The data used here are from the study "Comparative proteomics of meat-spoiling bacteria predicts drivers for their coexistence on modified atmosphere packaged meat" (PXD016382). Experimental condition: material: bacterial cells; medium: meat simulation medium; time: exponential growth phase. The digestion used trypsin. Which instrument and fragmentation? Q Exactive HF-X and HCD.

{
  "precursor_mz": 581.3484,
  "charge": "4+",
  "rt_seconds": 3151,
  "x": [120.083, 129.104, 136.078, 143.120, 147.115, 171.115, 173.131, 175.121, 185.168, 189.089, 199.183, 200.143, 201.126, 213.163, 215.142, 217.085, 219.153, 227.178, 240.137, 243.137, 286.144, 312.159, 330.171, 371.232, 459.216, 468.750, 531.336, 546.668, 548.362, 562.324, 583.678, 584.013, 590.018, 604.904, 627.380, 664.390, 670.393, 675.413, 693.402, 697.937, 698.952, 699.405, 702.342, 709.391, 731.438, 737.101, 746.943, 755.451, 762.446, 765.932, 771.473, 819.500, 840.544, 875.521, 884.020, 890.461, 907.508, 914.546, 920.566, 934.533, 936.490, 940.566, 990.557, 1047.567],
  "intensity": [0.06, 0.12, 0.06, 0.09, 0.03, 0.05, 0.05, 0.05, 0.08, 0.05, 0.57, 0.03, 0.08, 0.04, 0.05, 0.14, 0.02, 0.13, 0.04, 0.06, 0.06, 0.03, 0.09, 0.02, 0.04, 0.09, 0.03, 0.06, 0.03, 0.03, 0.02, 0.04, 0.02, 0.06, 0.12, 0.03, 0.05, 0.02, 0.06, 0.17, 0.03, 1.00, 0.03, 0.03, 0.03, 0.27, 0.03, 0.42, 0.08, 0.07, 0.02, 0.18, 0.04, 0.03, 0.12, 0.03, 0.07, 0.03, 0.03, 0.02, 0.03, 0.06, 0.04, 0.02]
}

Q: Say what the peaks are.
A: LG-CO internal = 143.120, LG internal = 171.115, IS-CO internal = 173.131, y1 = 175.121, IV-CO internal = 185.168, SE-CO internal = 189.089, a2 = 199.183, IS internal = 201.126, IV internal = 213.163, EL-CO internal = 215.142, SE internal = 217.085, b2 = 227.178, EL internal = 243.137, ISE-H2O internal = 312.159, ISE internal = 330.171, LEK internal = 371.232, SELE internal = 459.216, y5 = 531.336, y15^3 = 546.668, y10^2 = 548.362, y11^2 = 604.904, y17^3 = 627.380, y18^3 = 670.393, y13^2 = 697.937, y19^3 = 699.405, y20^3 = 737.101, y14-NH3^2 = 746.943, y14^2 = 755.451, y15^2 = 819.500, y8 = 840.544, y16^2 = 884.020, y17^2 = 940.566

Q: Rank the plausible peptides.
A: IISELEKN[+0.9840]GEIVRPVLGVSLR (prob. 0.99)

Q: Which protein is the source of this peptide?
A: Serine protease (CKN69_02795, A0A2R8A4C0, Carnobacterium divergens), residues 361 to 381; the same sequence is also encoded elsewhere (other genes: 1).